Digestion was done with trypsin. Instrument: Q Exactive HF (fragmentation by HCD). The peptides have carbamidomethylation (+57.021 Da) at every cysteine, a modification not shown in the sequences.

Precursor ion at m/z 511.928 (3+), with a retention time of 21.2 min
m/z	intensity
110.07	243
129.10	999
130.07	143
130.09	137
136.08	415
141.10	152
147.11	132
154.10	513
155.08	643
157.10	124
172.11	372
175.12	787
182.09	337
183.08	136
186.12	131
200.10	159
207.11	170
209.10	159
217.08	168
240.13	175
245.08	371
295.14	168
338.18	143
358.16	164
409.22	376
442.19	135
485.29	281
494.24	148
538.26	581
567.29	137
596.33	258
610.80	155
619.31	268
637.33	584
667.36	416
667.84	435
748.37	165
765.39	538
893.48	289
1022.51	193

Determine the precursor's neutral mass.
M = (m/z − 1.00728) × 3 = 1532.762 Da.

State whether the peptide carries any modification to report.
No modification to report.

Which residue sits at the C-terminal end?
Arginine, i.e. R.

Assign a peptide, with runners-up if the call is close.
- QAPSQEKQVEAYR [0.99]

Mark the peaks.
175.12 = y1 +R; 338.18 = y2 +Y; 409.22 = y3 +A; 538.26 = y4 +E; 637.33 = y5 +V; 765.39 = y6 +Q; 893.48 = y7 +K; 619.31 = y10++ +SQE; 667.84 = y11++ +P; 200.10 = b2 +QA; 748.37 = y6-NH3; 567.29 = y9-NH3++; 610.80 = y10-NH3++; 182.09 = b2-H2O; 183.08 = b2-NH3; 494.24 = b5-H2O; 172.11 = a2; 442.19 = int(PSQE); 136.08 = Y immonium

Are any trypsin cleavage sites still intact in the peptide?
Yes, 1: after K7.